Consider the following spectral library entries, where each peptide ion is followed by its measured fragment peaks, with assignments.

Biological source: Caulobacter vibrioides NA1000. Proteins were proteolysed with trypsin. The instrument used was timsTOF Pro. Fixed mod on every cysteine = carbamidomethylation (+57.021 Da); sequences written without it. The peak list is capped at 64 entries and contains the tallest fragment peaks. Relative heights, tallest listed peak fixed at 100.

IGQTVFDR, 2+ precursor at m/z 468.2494
	282.124 [7]
	284.190 [9]
	290.142 [9] (y2)
	303.677 [9]
	324.163 [7]
	340.697 [9]
	342.127 [9]
	346.675 [8]
	359.202 [15]
	367.127 [7]
	367.674 [7]
	374.695 [13]
	381.136 [7]
	401.151 [12]
	406.215 [10]
	417.216 [6]
	420.186 [11] (y3-17)
	420.258 [7]
	423.162 [7]
	425.730 [7]
	429.098 [8]
	437.207 [24] (y3)
	437.222 [19]
	443.231 [9]
	451.727 [10]
	457.230 [7]
	466.212 [8]
	476.259 [15]
	477.259 [15]
	487.296 [10]
	496.249 [7]
	501.711 [7]
	513.566 [11]
	514.229 [8]
	516.250 [7]
	519.775 [7]
	528.785 [7]
	536.281 [45] (y4)
	539.820 [9]
	572.326 [7]
	581.290 [7]
	584.352 [60]
	593.297 [11]
	632.324 [7]
	635.361 [6]
	637.327 [53] (y5)
	637.362 [30]
	639.336 [9]
	644.289 [11]
	648.149 [6]
	655.381 [7]
	674.333 [7]
	675.326 [9]
	677.327 [7]
	726.427 [84]
	747.374 [8] (y6-18)
	748.357 [14] (y6-17)
	765.380 [17] (y6)
	765.399 [10]
	787.365 [7]
	788.550 [7]
	804.387 [34] (y7-18)
	822.412 [100] (y7)
	877.338 [17]
Probability: 99%

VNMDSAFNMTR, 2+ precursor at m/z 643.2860
	229.063 [5]
	254.095 [5]
	313.170 [5]
	315.113 [4]
	329.142 [15]
	334.097 [6]
	334.106 [4] (int(MDS))
	345.151 [6]
	345.160 [5] (b3)
	407.207 [9] (y3)
	429.138 [38]
	430.191 [5]
	443.154 [5] (b4-17)
	453.688 [4]
	460.187 [14] (b4)
	462.200 [4] (y8-18^2)
	477.155 [4]
	493.217 [4]
	510.245 [5]
	521.249 [43] (y4)
	523.218 [4]
	525.215 [7]
	528.228 [8]
	533.712 [4]
	541.750 [5]
	542.225 [7]
	543.235 [8]
	547.229 [6]
	548.221 [6]
	568.298 [8]
	576.250 [4]
	590.254 [4]
	594.254 [10]
	604.270 [4]
	610.761 [5]
	612.273 [4]
	635.277 [12]
	635.295 [7]
	651.295 [10] (y5-17)
	668.315 [43] (y5)
	669.302 [6]
	681.322 [12]
	683.326 [34]
	739.356 [42] (y6)
	739.377 [4]
	741.345 [5]
	765.316 [4] (b7)
	794.352 [8]
	794.406 [7]
	795.408 [100]
	826.384 [76] (y7)
	831.386 [6]
	851.422 [7]
	915.381 [4]
	941.416 [84] (y8)
	993.478 [13]
	993.497 [6]
	1072.453 [60] (y9)
	1076.465 [4]
	1151.449 [15]
	1169.457 [7] (y10-17)
	1186.502 [5] (y10)
	1187.495 [5]
	1197.466 [10]
Probability: 99%

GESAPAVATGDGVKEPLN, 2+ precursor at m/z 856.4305
	256.090 [4] (b3-18)
	270.169 [2]
	281.126 [2]
	317.146 [5] (a4)
	327.129 [9] (b4-18)
	339.201 [2] (int(APAV))
	343.197 [21] (y3)
	345.139 [3] (b4)
	454.240 [2]
	472.239 [3] (y4)
	485.230 [2] (a6)
	495.220 [3] (b6-18)
	504.267 [2]
	513.226 [5] (b6)
	562.297 [4]
	585.311 [3]
	594.280 [8] (b7-18)
	595.298 [3]
	600.336 [19] (y5)
	612.262 [2]
	612.298 [20] (b7)
	612.316 [2]
	614.305 [2]
	683.334 [9] (b8)
	684.360 [27] (y14^2)
	685.318 [3]
	687.331 [4]
	719.877 [9] (y15^2)
	735.869 [2]
	738.832 [2]
	756.420 [6] (y7)
	763.399 [3] (y16^2)
	767.385 [2]
	768.389 [2]
	776.399 [2]
	784.363 [2]
	795.858 [2]
	797.405 [2]
	860.412 [2]
	872.456 [2]
	928.471 [4] (y9)
	929.444 [2]
	929.477 [5]
	956.419 [4]
	1026.517 [2]
	1029.519 [12] (y10)
	1100.557 [18] (y11)
	1112.518 [4] (b13)
	1200.625 [3]
	1235.661 [6]
	1328.641 [9]
	1349.696 [7] (y14-18)
	1367.719 [3] (y14)
	1368.711 [40]
	1369.662 [4] (b15)
	1369.766 [2]
	1579.805 [8] (b17)
	1649.711 [9]
	1676.813 [6]
	1693.829 [12]
	1709.763 [16]
	1711.844 [100] (precursor)
	1713.744 [4]
	1714.909 [4]
Probability: 99%